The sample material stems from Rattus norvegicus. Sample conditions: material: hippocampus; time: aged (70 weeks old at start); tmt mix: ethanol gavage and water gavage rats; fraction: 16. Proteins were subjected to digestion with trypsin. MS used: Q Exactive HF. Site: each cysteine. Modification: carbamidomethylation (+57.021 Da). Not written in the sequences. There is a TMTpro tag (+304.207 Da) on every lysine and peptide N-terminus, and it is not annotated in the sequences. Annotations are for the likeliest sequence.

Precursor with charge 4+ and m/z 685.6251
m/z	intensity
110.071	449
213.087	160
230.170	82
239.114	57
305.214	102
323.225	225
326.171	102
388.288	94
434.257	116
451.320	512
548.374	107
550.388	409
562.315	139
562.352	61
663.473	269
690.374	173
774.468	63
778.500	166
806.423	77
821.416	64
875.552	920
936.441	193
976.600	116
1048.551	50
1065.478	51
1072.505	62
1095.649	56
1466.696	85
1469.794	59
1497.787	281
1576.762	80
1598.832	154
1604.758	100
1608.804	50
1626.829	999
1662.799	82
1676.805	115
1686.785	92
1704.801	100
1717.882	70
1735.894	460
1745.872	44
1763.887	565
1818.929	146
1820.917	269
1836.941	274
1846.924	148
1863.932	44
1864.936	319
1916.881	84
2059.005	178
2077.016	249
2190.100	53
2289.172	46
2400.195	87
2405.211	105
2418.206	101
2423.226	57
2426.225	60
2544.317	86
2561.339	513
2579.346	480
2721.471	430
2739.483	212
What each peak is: 451.320 = y1 | 550.388 = y2 | 663.473 = y3 | 778.500 = y4 | 875.552 = y5 | 976.600 = y6 | 434.257 = b1 | 562.315 = b2 | 690.374 = b3 | 821.416 = b4 | 936.441 = b5 | 1065.478 = b6 | 1497.787 = b7 | 1626.829 = b8 | 1763.887 = b9 | 1864.936 = b10 | 2077.016 = b12 | 2190.100 = b13 | 2289.172 = b14 | 1095.649 = y7-H2O | 1608.804 = b8-H2O | 1745.872 = b9-H2O | 1846.924 = b10-H2O | 2059.005 = b12-H2O | 1469.794 = a7 | 1598.832 = a8 | 1735.894 = a9 | 1836.941 = a10 | 2739.483 = p | 213.087 = PD internal | 239.114 = HT internal | 326.171 = PDI internal | 562.352 = EK internal | 806.423 = DEKE internal | 110.071 = imm. H | 305.214 = intact tag
Best match: EQQMDEKEHTPDIVK
Reliability: 99%
Competing matches: n/a
Modifications: only the fixed ones
Elemental formula: C100[13C]21H198N24[15N]6O38S
Precursor mass error: -0.6 ppm
Explained intensity: 68%
Bonds covered: 14 of 14
Protein: Rabenosyn, RAB effector (Rbsn, D3ZL11)
Location: 262-276
Taxon: Rattus norvegicus
Observed mass: 2738.471 Da
Order not fixed by the main ion series: none